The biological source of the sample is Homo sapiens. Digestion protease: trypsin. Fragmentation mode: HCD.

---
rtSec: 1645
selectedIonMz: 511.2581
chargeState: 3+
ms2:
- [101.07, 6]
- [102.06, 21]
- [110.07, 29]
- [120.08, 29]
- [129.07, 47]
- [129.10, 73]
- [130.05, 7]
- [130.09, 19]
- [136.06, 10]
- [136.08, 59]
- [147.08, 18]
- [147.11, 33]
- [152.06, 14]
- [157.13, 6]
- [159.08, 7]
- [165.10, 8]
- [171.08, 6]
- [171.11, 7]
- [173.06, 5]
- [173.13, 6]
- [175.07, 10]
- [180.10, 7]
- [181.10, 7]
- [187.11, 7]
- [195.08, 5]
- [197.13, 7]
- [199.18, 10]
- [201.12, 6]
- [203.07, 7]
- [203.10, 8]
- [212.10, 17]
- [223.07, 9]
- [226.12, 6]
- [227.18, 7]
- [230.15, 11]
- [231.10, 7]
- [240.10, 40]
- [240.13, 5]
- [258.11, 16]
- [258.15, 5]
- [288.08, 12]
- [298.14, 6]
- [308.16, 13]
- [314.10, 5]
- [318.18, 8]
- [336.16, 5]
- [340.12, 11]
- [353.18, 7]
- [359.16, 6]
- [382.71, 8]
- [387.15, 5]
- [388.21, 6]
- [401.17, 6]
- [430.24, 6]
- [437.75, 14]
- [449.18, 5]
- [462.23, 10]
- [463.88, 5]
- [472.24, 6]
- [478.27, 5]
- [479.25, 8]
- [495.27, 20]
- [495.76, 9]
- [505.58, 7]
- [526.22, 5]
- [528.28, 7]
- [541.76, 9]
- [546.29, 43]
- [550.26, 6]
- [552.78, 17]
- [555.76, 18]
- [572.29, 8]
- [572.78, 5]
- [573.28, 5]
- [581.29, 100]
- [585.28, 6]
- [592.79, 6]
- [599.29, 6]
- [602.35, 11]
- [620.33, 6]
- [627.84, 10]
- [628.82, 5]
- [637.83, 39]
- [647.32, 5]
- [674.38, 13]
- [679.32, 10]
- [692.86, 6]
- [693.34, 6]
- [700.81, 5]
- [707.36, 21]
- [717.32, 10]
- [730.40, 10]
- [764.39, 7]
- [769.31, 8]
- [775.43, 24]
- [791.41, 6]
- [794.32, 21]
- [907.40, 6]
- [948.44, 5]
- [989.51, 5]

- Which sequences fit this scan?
  1) EQLGDDVTKPSSQK	99%

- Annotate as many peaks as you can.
  imm Q at 101.07 | a1 at 102.06 | y1-H2O at 129.10 | y1-NH3 at 130.09 | y1 at 147.11 | b2-H2O at 240.10 | b2 at 258.11 | y2-NH3 at 258.15 | int. GDD at 288.08 | b3-H2O at 353.18 | int. GDDV at 387.15 | y7(2+) at 388.21 | int. LGDD at 401.17 | y8(2+) at 437.75 | y9(2+) at 495.27 | precursor-NH3(3+) at 505.58 | b5-NH3 at 526.22 | y5-H2O at 528.28 | y5 at 546.29 | y10(2+) at 552.78 | y11-H2O(2+) at 572.29 | y11-NH3(2+) at 572.78 | y11-NH3(2+) M+1 at 573.28 | y11(2+) at 581.29 | y12-H2O(2+) at 628.82 | y12(2+) at 637.83 | y6 at 674.38 | y13-H2O(2+) at 692.86 | b13(2+) at 693.34 | y7 at 775.43 | y9 at 989.51

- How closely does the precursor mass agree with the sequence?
  By calculation the m/z is 511.2581, which means an error of -0.1 ppm.